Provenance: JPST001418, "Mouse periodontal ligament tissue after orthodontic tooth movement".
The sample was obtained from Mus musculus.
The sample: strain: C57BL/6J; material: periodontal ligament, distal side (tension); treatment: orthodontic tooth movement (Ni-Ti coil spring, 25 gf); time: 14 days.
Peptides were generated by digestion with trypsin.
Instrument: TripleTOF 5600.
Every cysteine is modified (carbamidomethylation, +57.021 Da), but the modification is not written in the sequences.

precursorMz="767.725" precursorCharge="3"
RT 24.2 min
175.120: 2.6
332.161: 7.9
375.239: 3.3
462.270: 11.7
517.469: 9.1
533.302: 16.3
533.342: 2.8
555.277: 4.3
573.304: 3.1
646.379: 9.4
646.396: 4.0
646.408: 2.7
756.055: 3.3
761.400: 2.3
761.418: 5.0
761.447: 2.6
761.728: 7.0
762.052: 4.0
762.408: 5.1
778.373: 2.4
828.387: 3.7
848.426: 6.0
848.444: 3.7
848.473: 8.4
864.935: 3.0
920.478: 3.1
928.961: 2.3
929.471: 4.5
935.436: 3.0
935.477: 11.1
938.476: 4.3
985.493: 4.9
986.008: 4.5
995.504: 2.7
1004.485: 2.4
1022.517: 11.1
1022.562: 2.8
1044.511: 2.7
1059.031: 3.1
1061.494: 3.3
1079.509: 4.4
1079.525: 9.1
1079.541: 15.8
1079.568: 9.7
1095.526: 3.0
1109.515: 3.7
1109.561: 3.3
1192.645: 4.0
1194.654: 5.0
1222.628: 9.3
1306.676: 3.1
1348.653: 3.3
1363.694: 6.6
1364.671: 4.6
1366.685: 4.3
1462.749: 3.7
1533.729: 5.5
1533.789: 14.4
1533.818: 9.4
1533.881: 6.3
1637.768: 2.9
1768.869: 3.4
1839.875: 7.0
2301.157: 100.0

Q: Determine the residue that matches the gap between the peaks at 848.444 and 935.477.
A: A residue mass of 87.032, that of serine (S), matches the observed gap of 87.033.

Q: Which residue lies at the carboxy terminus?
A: Arginine, symbol R.

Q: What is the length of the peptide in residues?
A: It contains 22 residues.

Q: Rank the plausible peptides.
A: LAM(ox)LQEHVGNLGSSSDLASTVR
Match confidence: very high

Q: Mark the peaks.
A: 175.120 [y1] | 332.161 [b3] | 375.239 [y3] | 462.270 [y4] | 533.302 [y5] | 555.277 [b10^2+] | 573.304 [b5] | 646.396 [y6] | 761.418 [y7] | 761.728 [prec-H2O^3+] | 762.052 [prec-NH3^3+] | 828.387 [b16^2+] | 848.444 [y8] | 864.935 [y17^2+] | 920.478 [b8-H2O] | 928.961 [y18^2+] | 929.471 [y18^2+ iso1] | 935.477 [y9] | 938.476 [b8] | 985.493 [y19^2+] | 995.504 [b9] | 1004.485 [y10-H2O] | 1022.517 [y10] | 1059.031 [y20^2+] | 1079.541 [y11] | 1109.561 [b10] | 1222.628 [b11] | 1306.676 [y13] | 1348.653 [b13-H2O] | 1363.694 [y14] | 1366.685 [b13] | 1462.749 [y15] | 1637.768 [b16-H2O] | 1768.869 [b17] | 1839.875 [b18] | 2301.157 [prec]

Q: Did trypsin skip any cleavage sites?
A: Missed sites: 0.

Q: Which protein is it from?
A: Cytoskeleton-associated protein 4 (Ckap4, Q8BMK4), residues 428 to 449.

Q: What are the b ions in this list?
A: b3, b5, b8, b9, b10, b11, b13, b16, b17 and b18.

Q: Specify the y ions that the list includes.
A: y1, y3, y4, y5, y6, y7, y8, y9, y10, y11, y13, y14, y15, y17, y18, y19 and y20.